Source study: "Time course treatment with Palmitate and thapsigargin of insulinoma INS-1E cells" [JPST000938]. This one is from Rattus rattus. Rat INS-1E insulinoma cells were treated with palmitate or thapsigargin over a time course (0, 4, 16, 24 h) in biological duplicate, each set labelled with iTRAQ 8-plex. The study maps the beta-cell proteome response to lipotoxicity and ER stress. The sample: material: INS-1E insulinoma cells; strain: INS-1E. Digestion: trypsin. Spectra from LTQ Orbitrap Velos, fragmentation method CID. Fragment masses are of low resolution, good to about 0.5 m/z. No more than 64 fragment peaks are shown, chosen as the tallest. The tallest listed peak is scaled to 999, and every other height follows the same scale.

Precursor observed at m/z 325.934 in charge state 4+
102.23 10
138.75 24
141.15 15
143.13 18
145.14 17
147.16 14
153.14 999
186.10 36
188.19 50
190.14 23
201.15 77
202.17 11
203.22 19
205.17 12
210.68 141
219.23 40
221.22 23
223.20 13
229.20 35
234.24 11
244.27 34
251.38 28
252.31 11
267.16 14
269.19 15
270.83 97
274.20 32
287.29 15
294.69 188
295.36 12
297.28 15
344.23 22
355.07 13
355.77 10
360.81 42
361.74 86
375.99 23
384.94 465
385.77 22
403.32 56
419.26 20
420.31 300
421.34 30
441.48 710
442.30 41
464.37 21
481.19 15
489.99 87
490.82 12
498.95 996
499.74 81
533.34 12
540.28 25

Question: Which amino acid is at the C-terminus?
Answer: Arginine (R).

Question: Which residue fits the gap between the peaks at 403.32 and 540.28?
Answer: Subtraction gives 136.96, which matches the residue mass of histidine (H) (137.06).

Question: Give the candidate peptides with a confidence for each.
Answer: (itraq8)-DIDIHEVR (confidence 0.90)

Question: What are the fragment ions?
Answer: 210.68 b1^2+ | 270.83 y4^2+ | 274.20 y2 | 294.69 y7^3+ | 384.94 y6^2+ | 403.32 y3 | 420.31 b1 | 421.34 b1 13C | 441.48 y7^2+ | 540.28 y4